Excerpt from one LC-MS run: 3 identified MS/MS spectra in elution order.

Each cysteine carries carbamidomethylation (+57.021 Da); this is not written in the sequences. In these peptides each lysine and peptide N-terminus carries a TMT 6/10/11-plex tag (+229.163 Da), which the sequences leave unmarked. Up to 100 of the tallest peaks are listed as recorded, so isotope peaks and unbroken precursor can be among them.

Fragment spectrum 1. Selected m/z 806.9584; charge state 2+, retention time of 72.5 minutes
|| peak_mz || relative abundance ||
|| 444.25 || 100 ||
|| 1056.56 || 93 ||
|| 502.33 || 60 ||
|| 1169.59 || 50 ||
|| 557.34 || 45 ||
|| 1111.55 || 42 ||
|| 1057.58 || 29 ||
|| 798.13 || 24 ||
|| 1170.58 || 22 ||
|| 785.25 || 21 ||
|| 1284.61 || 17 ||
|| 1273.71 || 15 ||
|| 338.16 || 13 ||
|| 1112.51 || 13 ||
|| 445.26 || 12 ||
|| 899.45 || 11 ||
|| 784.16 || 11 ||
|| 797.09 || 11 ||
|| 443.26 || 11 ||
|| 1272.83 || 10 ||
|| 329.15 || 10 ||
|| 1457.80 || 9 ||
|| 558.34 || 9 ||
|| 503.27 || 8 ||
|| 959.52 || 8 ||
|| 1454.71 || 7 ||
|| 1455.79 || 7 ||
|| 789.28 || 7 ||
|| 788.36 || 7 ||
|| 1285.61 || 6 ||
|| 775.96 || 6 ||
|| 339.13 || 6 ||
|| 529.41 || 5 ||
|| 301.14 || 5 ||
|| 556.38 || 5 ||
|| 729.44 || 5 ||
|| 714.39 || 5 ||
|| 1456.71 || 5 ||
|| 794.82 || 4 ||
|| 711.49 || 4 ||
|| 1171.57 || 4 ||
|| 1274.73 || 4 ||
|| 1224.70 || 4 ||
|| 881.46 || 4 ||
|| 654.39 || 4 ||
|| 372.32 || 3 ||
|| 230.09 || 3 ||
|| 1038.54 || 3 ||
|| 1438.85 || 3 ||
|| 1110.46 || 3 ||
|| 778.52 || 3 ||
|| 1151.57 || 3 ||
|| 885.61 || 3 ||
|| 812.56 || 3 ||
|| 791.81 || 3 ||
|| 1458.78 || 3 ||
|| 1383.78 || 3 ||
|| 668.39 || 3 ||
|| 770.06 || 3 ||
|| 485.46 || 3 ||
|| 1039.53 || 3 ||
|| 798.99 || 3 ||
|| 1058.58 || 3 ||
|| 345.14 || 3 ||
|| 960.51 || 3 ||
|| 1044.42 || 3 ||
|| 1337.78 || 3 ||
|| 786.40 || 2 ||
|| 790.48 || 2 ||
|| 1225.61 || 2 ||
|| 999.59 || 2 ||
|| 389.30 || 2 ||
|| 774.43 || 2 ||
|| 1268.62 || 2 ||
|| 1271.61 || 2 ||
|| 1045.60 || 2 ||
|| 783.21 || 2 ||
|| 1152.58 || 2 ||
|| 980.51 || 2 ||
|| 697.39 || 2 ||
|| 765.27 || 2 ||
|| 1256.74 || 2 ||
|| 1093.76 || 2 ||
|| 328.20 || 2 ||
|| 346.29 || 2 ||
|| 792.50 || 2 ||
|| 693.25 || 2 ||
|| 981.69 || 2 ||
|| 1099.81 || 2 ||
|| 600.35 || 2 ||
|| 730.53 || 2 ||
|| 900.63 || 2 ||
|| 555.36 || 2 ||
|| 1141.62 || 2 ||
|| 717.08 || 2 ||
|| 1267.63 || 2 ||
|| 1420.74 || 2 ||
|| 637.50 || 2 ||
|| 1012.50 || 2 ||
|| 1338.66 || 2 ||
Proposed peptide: VDLPGTSPDLITR (99%)
Precursor mass error: -0.8 ppm | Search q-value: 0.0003 | Source protein: ATP-dependent zinc metalloprotease FtsH (ftsH, Q31PP7) | Taxon: Synechococcus elongatus
Ions assigned: 301.14 -> a(1); 329.15 -> b(1); 389.30 -> y(3); 444.25 -> b(2); 445.26 -> b(2) M+1; 502.33 -> y(4); 503.27 -> y(4) M+1; 529.41 -> a(3); 557.34 -> b(3); 558.34 -> b(3) M+1; 654.39 -> b(4); 697.39 -> y(6)-NH3; 711.49 -> b(5); 714.39 -> y(6); 798.13 -> precursor-H2O²⁺; 812.56 -> b(6); 881.46 -> b(7)-H2O; 899.45 -> b(7); 900.63 -> b(7) M+1; 959.52 -> y(9); 960.51 -> y(9) M+1; 1038.54 -> y(10)-H2O; 1056.56 -> y(10); 1057.58 -> y(10) M+1; 1111.55 -> b(9); 1112.51 -> b(9) M+1; 1151.57 -> y(11)-H2O; 1169.59 -> y(11); 1170.58 -> y(11) M+1; 1224.70 -> b(10); 1225.61 -> b(10) M+1; 1284.61 -> y(12); 1285.61 -> y(12) M+1; 1337.78 -> b(11); 1338.66 -> b(11) M+1; 1420.74 -> b(12)-H2O; 1438.85 -> b(12)

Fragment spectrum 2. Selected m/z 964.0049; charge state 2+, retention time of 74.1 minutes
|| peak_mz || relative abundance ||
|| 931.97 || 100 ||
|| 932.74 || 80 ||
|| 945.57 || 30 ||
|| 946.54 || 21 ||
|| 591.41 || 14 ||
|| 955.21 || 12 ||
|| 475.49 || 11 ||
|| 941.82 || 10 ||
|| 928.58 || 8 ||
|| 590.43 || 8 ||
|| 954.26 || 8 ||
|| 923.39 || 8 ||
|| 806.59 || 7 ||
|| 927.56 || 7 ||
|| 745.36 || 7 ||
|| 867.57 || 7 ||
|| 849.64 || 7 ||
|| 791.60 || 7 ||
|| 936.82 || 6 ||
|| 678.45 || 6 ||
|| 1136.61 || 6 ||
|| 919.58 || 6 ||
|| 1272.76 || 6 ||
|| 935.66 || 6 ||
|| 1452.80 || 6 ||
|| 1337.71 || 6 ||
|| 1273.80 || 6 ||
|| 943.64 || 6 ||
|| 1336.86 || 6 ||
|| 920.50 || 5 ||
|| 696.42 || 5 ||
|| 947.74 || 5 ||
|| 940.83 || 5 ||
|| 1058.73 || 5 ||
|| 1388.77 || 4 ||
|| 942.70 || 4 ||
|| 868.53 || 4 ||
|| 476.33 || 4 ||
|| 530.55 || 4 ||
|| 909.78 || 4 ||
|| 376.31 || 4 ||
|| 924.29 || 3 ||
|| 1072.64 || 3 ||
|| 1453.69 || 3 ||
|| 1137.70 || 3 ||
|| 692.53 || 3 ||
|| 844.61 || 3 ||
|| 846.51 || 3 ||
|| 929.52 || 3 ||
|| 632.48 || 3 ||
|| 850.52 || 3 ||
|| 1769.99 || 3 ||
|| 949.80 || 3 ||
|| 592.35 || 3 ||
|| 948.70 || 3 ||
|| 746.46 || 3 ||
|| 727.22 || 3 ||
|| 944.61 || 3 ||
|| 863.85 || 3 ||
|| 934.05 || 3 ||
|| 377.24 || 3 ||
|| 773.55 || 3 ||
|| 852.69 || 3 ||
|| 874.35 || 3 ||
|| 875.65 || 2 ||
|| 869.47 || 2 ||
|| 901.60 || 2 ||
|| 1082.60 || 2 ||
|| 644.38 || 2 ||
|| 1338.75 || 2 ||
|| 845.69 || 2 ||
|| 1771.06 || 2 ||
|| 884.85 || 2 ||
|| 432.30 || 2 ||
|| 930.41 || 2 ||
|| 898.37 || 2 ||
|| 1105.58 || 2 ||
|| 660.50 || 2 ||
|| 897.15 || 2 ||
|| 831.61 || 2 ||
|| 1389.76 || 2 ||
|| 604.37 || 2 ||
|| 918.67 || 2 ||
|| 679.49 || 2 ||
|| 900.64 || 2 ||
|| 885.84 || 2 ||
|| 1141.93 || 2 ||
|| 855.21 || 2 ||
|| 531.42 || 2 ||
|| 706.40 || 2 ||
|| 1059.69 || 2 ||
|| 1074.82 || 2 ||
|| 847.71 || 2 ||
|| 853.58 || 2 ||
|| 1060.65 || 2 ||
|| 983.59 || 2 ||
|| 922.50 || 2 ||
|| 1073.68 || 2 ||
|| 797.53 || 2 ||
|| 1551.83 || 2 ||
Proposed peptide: FVDTVHM[Oxidation]FDDVK (90%)
Precursor mass error: -0.5 ppm | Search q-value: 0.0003 | Source protein: D-fructose 1,6-bisphosphatase class 2/sedoheptulose 1,7-bisphosphatase (Synpcc7942_0505, Q31QY2) | Taxon: Synechococcus elongatus
Ions assigned: 376.31 -> y(1); 475.49 -> y(2); 590.43 -> y(3); 591.41 -> b(3); 592.35 -> b(3) M+1; 692.53 -> b(4); 773.55 -> b(5)-H2O; 791.60 -> b(5); 928.58 -> b(6); 929.52 -> b(6) M+1; 955.21 -> precursor-H2O²⁺; 1136.61 -> y(7); 1137.70 -> y(7) M+1; 1337.71 -> b(9); 1338.75 -> b(9) M+1; 1452.80 -> b(10); 1453.69 -> b(10) M+1; 1551.83 -> b(11)

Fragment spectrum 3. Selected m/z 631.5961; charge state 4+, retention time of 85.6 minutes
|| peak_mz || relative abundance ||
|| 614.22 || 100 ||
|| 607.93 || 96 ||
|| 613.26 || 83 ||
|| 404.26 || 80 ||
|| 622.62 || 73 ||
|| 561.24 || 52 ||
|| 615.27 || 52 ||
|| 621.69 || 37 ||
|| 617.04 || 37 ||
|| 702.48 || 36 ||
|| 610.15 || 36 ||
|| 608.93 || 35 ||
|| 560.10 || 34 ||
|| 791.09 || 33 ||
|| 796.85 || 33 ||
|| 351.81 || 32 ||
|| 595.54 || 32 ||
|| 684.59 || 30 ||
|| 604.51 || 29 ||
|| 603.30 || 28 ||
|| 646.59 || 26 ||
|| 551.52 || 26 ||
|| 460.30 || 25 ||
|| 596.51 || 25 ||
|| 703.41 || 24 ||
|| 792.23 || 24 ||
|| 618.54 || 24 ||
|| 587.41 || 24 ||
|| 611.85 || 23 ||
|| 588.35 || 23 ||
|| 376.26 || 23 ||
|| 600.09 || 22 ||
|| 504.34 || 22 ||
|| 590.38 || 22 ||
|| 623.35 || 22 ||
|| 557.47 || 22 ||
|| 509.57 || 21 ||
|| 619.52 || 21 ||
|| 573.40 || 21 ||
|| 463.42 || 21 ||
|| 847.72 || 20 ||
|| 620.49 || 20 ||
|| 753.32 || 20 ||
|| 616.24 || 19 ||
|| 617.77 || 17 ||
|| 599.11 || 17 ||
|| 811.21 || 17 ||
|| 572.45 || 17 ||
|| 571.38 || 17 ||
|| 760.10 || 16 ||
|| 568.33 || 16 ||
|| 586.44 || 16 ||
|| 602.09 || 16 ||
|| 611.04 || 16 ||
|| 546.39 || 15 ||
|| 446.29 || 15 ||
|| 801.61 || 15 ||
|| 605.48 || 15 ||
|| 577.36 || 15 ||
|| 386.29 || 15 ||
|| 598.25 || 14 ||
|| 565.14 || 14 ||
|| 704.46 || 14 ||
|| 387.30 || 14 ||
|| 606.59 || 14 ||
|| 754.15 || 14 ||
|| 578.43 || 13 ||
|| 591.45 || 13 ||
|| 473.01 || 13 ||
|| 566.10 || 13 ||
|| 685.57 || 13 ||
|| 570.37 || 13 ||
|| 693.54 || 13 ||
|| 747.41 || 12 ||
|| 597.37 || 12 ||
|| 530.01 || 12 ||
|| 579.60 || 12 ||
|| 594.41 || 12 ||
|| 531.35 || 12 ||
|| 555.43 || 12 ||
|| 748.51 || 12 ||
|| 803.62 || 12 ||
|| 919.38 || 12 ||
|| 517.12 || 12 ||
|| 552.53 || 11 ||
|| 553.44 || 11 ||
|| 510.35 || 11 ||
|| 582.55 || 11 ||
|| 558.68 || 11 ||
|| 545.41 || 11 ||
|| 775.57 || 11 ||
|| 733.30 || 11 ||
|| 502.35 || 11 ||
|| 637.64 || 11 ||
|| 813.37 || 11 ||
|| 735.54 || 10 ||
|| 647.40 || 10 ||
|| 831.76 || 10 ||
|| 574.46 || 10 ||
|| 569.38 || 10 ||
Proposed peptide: SVDCDIVTIGQYLQPTQK (90%)
Precursor mass error: +3.8 ppm | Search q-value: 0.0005
Ions assigned: 351.81 -> y(4)²⁺; 376.26 -> y(1); 504.34 -> y(2); 531.35 -> b(3); 607.93 -> b(9)-H2O²⁺; 617.04 -> b(9)²⁺; 646.59 -> y(9)²⁺; 702.48 -> y(4); 791.09 -> b(12)²⁺; 919.38 -> b(6)

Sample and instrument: Origin (species): Synechococcus elongatus PCC 7942 = FACHB-805. The study asks how the circadian clock controls glycogen metabolism in the cyanobacterium Synechococcus elongatus PCC 7942, focusing on rhythmic condensation of glycogen synthase GlgA. Cells collected at dawn and dusk were separated into insoluble pellet and soluble supernatant fractions, and their proteomes were compared by TMT-labelled quantitative proteomics. Recorded for this sample: strain: PCC 7942; time: dawn; extract: insoluble pellet fraction. The proteins were cleaved with trypsin. Instrument: Orbitrap Fusion Lumos; fragmentation: CID. MS2 resolution: low (0.5 m/z tolerance).